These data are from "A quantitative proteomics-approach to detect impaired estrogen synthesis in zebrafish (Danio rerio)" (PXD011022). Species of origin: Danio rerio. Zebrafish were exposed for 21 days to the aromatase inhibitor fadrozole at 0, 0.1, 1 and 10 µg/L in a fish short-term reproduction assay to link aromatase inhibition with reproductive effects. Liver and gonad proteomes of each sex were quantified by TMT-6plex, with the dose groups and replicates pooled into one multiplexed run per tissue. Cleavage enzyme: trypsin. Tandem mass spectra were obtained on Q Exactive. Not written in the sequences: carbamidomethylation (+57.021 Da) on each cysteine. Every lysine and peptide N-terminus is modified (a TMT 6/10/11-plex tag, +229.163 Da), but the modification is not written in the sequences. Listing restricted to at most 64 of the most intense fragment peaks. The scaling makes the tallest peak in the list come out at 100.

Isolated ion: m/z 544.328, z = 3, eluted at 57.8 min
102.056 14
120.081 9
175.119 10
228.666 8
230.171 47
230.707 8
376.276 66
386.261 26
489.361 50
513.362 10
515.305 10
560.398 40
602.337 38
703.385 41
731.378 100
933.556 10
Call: GVESEINLALK - 99%
Chemical formula: C67[13C]8H129N15[15N]2O22
Calculated monoisotopic mass: 1629.9707 Da
Intensity explained: 89%
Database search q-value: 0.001
Species: Danio rerio
Observed mass: 1629.962 Da
Specificity: one end was not made by the enzyme
Order not shown by the fragments: G1-V2, I6-L8
Assigned peaks:
* 102.056 = imm(E)
* 230.171 = cleaved tag
* 376.276 = y1
* 386.261 = b2
* 489.361 = y2
* 515.305 = b3
* 560.398 = y3
* 602.337 = b4
* 703.385 = a5
* 731.378 = b5